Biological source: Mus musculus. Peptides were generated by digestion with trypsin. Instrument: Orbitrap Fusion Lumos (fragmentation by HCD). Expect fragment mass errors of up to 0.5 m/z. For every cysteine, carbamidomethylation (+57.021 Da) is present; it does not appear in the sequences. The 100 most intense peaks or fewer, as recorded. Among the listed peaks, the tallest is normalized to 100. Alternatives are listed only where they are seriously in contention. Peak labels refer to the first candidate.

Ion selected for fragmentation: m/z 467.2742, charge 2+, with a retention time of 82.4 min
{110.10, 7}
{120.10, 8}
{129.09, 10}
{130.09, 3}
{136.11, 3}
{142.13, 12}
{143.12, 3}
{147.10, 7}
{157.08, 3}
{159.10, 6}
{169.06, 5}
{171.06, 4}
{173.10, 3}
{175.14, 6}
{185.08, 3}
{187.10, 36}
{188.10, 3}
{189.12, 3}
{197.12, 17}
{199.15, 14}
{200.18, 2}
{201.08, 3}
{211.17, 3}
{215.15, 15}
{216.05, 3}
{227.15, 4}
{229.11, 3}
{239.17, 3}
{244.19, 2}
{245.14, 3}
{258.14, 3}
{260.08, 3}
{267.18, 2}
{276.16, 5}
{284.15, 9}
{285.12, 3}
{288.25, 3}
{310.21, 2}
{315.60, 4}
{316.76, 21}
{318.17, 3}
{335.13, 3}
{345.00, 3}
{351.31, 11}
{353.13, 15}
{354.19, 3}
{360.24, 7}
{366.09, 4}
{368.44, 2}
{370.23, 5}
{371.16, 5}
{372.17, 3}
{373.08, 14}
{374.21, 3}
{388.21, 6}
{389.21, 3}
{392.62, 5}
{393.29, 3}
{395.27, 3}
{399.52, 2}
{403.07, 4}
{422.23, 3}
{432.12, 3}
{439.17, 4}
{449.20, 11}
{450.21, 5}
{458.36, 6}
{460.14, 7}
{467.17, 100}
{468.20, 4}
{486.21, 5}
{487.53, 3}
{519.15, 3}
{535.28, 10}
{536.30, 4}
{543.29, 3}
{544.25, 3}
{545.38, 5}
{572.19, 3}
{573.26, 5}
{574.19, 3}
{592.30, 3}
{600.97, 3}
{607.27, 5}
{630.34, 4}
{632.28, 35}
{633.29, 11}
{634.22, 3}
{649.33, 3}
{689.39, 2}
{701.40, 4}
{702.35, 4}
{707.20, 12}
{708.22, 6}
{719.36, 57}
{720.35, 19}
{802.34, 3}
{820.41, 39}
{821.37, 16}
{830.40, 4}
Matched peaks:
ion	m/z
y1	147.10
y2	260.08
y3	388.21
y4	535.28
y5	632.28
y5(2+)	316.76
y6	719.36
y6(2+)	360.24
y7	820.41
b2	215.15
y1-H2O	129.09
y3-H2O	370.23
y6-H2O	701.40
y6-NH3	702.35
b2-H2O	197.12
b3-H2O	284.15
a2	187.10
prec-H2O(2+)	458.36
F immonium	120.10
y4 iso1	536.30
y5 iso1	633.29
y6 iso1	720.35
y7 iso1	821.37
Shortlist: {"ITSPFQLK": "secure"}
Chemical formula: C44H72N10O12
Precursor mass error: +0.8 ppm
Share of listed intensity explained: 45%
Bonds covered: 7 of 7
Protein match: SWI/SNF-related matrix-associated actin-dependent regulator of chromatin subfamily A member 1 (Smarca1, Q6PGB8)
Taxon: Mus musculus
Precursor neutral mass: 932.534 Da
Order not fixed by the main ion series: none